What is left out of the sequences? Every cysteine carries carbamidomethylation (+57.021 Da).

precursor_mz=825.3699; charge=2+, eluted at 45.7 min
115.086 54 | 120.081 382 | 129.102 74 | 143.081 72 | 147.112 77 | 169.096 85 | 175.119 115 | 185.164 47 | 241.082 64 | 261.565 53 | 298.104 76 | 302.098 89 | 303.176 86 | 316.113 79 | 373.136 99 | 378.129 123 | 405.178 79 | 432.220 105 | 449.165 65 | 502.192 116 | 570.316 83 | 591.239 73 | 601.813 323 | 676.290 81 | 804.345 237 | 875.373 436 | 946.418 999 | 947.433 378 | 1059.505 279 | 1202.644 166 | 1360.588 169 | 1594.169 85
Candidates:
* AAFDDAIAAQEDEQR, confident, 99%
PTMs: none; Elemental formula: C68H104N20O28; Monoisotopic mass: 1648.7329 Da; Precursor error: -4.6 ppm; Share of listed intensity explained: 70%; Backbone bonds with an ion: 11 of 14; Neutral mass: 1648.725 Da; Residues the ladder does not order: D5-A6, E11-D12
Assignments:
| m/z | ion |
|---|---|
| 175.12 | y1 |
| 303.18 | y2 |
| 432.22 | y3 |
| 676.29 | y5 |
| 804.35 | y6 |
| 875.37 | y7 |
| 946.42 | y8 |
| 1059.51 | y9 |
| 1360.59 | y12 |
| 143.08 | b2 |
| 405.18 | b4 |
| 591.24 | b6 |
| 502.19 | b5-H2O |
| 115.09 | a2 |
| 302.10 | int(DDA) |
| 373.14 | int(QED) |
| 378.13 | int(FDD) |
| 449.17 | int(AFDD) |
| 120.08 | imm. F |

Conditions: Digest: trypsin. Data were collected on Q Exactive.